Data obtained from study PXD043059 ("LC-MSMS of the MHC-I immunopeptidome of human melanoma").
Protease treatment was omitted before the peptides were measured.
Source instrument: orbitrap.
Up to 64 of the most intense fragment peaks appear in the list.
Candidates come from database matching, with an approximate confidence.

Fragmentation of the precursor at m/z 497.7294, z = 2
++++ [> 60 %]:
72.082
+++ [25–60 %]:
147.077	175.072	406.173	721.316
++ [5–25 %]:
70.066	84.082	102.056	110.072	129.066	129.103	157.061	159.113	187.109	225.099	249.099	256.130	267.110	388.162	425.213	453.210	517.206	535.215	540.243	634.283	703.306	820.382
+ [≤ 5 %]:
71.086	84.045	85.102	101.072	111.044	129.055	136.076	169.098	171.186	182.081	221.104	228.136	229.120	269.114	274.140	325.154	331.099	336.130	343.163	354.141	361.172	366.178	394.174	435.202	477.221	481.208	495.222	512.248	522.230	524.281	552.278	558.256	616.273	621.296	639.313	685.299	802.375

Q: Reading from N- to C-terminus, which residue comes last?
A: Tyrosine, written Y.

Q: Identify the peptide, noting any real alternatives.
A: SSVSVEHSY
Reliability: 0.99

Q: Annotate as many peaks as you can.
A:
  182.081 y1
  269.114 y2
  406.173 y3
  535.215 y4
  634.283 y5
  721.316 y6
  820.382 y7
  175.072 b2
  274.140 b3
  361.172 b4
  388.162 y3-18
  517.206 y4-18
  616.273 y5-18
  703.306 y6-18
  802.375 y7-18
  157.061 b2-18
  256.130 b3-18
  343.163 b4-18
  147.077 a2
  159.113 int SV-28
  169.098 int SV-18
  187.109 int SV
  225.099 int HS
  229.120 int VE
  249.099 int EH-18
  267.110 int EH
  336.130 int EHS-18
  354.141 int EHS
  366.178 int VEH
  453.210 int SVEH
  72.082 Imm-V
  84.045 Imm-E-18
  102.056 Imm-E
  110.072 Imm-H
  136.076 Imm-Y

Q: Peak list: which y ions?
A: y1, y2, y3, y4, y5, y6 and y7.

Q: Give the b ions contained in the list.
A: b2, b3 and b4.